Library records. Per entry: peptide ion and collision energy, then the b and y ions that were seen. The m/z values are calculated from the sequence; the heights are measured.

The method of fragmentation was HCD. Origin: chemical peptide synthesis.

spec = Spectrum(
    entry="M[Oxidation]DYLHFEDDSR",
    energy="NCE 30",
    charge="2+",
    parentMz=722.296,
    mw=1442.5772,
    m_z=[175.1190, 262.1510, 263.0696, 377.1779, 426.1329, 453.1910, 492.2049, 509.7331, 539.2170, 591.2647, 621.2474, 648.7782, 676.2759, 768.3159, 905.3748, 1018.4589, 1067.4138, 1181.5222, 1182.4408],
    rel=[8.9, 100.0, 24.1, 15.0, 44.9, 32.2, 3.5, 9.5, 4.5, 21.8, 22.0, 9.6, 21.7, 58.0, 70.9, 21.6, 3.0, 3.5, 22.0],
    assignment=["y1", "y2", "b2", "y3", "b3", "y7++", "y4", "y8++", "b4", "y9++", "y5", "y10++", "b5", "y6", "y7", "y8", "b8", "y9", "b9"]
)

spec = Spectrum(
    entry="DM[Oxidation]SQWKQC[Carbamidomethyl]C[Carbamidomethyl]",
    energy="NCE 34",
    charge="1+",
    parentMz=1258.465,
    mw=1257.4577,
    m_z=[179.0485, 263.0696, 339.0791, 350.1017, 467.1377, 478.1602, 595.2327, 664.2396, 781.3120, 792.3345, 909.3705, 920.3931, 996.4026, 1080.4237, 1143.4380],
    rel=[23.6, 48.5, 30.8, 14.6, 20.4, 42.6, 100.0, 38.1, 41.4, 3.3, 5.5, 20.4, 9.1, 4.1, 2.6],
    assignment=["y1", "b2", "y2", "b3", "y3", "b4", "y4", "b5", "y5", "b6", "y6", "b7", "y7", "b8", "y8"]
)

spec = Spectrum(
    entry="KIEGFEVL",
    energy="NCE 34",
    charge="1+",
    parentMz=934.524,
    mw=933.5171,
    m_z=[132.1019, 231.1703, 242.1863, 371.2289, 428.2504, 575.3188, 693.3454, 704.3614, 803.4298, 806.4294],
    rel=[9.8, 8.9, 17.6, 64.1, 21.8, 55.0, 7.5, 100.0, 82.6, 4.3],
    assignment=["y1", "y2", "b2", "b3", "b4", "b5", "y6", "b6", "b7", "y7"]
)

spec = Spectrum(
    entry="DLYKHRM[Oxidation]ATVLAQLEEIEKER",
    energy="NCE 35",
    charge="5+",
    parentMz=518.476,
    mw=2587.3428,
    m_z=[175.1190, 229.1183, 304.1616, 337.6952, 349.1890, 378.1905, 392.1816, 402.2165, 432.2565, 466.7378, 515.2732, 516.2582, 523.2798, 566.7820, 587.3091, 616.3162, 622.8277, 672.8583, 674.3832, 679.3698, 708.3768, 728.9039, 803.4258, 932.4683, 1045.5524],
    rel=[70.9, 24.9, 12.6, 11.5, 3.4, 8.4, 3.4, 26.0, 22.9, 33.9, 2.5, 4.0, 80.0, 37.4, 21.8, 100.0, 28.3, 43.3, 32.8, 3.1, 20.9, 3.4, 18.8, 15.2, 6.1],
    assignment=["y1", "b2", "y2", "y5++", "y8+++", "b9+++", "b3", "y6++", "y3", "y7++", "b13+++", "b8++", "y8++", "b9++", "y9++", "b10++", "y10++", "b11++", "y5", "y11++", "b12++", "y12++", "y6", "y7", "y8"]
)

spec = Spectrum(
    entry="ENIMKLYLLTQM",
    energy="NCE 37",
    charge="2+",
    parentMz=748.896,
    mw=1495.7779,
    m_z=[150.0583, 244.0928, 278.1169, 357.1768, 379.1646, 488.2173, 616.3123, 729.3964, 892.4597, 1005.5438],
    rel=[34.9, 100.0, 37.9, 67.0, 9.2, 15.0, 25.2, 37.9, 27.4, 20.0],
    assignment=["y1", "b2", "y2", "b3", "y3", "b4", "b5", "b6", "b7", "b8"]
)

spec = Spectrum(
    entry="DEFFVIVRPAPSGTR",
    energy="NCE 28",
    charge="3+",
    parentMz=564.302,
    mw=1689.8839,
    m_z=[175.1190, 245.0768, 259.1401, 333.1881, 343.1850, 392.1452, 420.2201, 421.2356, 470.7698, 503.7715, 517.2729, 527.3118, 539.2136, 552.2979, 576.8460, 588.3100, 638.2820, 650.3802, 685.3628, 723.9144, 751.3661, 788.4357],
    rel=[1.0, 43.8, 0.7, 0.2, 0.4, 18.8, 0.2, 6.4, 15.5, 0.5, 2.3, 53.3, 5.1, 0.7, 91.3, 0.3, 2.6, 100.0, 9.3, 95.8, 0.5, 0.7],
    assignment=["y1", "b2", "y5++", "y3", "y7++", "b3", "y4", "y8++", "y9++", "b8++", "y5", "y10++", "b4", "b9++", "y11++", "y6", "b5", "y12++", "y7", "y13++", "b6", "y14++"]
)

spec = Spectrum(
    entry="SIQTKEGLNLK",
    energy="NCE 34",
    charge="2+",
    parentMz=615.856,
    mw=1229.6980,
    m_z=[147.1128, 201.1234, 260.1969, 329.1819, 374.2398, 401.2451, 430.2296, 451.7689, 515.7982, 544.3453, 572.3402, 673.3879, 687.3672, 744.3887, 801.4828, 857.4727, 902.5306, 971.5156, 1030.5891, 1084.5997],
    rel=[26.6, 41.8, 21.3, 24.9, 14.9, 3.5, 6.9, 3.8, 32.9, 33.9, 11.3, 43.3, 9.1, 4.3, 54.7, 8.7, 100.0, 15.5, 57.2, 5.5],
    assignment=["y1", "b2", "y2", "b3", "y3", "y7++", "b4", "y8++", "y9++", "y5", "y10++", "y6", "b6", "b7", "y7", "b8", "y8", "b9", "y9", "b10"]
)